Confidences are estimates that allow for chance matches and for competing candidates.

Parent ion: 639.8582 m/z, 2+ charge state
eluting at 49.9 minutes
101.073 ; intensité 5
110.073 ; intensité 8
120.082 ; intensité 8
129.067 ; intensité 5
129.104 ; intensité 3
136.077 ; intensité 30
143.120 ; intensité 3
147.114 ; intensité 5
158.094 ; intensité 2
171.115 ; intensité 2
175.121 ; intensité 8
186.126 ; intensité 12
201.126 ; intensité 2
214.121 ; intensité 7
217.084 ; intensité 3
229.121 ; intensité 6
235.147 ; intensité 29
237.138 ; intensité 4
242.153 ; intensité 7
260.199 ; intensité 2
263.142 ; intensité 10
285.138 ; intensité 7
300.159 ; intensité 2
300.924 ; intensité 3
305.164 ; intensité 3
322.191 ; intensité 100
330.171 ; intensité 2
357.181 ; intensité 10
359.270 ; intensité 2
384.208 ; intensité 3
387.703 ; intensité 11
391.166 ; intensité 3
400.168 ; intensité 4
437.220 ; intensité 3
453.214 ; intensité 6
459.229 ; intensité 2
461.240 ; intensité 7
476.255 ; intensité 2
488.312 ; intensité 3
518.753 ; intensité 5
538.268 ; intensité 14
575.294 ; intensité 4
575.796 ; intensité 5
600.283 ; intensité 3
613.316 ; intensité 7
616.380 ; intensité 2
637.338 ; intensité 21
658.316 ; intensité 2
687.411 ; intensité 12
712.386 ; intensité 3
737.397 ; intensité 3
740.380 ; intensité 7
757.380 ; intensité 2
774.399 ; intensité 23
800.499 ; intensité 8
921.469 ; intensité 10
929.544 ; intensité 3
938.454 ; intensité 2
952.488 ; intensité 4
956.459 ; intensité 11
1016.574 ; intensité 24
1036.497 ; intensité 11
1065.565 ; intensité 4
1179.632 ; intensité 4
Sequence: VYSELAQEVLK
Certainty: high
Modified residues: none; Calculated mass: 1277.6867 Da; Mass error: +11.8 ppm; Bond coverage: 10 of 10; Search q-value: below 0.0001; Observed mass: 1277.702 Da
Assigned peaks: y1 = 147.114, y2 = 260.199, y3 = 359.270, y4 = 488.312, y5 = 616.380, y6 = 687.411, y7 = 800.499, y8 = 929.544, y9 = 1016.574, y10 = 1179.632, b2 = 263.142, y1-H2O = 129.104, a2 = 235.147, int SEL = 330.171, Q immonium = 101.073, Y immonium = 136.077
Likely also present: GALDFHVTDFR (2+), giving b2 = 129.067, y1 = 175.121, b3 = 242.153, y2 = 322.191, b4 = 357.181, y3 = 437.220, y4 = 538.268, y5 = 637.338, b7 = 740.380, y6 = 774.399, y7 = 921.469, b9 = 956.459, y8 = 1036.497

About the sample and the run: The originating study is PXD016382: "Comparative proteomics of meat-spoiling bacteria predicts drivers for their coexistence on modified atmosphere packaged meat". Recorded for this sample: material: bacterial cells; medium: meat simulation medium; time: exponential growth phase. Protease used: trypsin. Fragmentation: HCD; instrument: Q Exactive HF-X.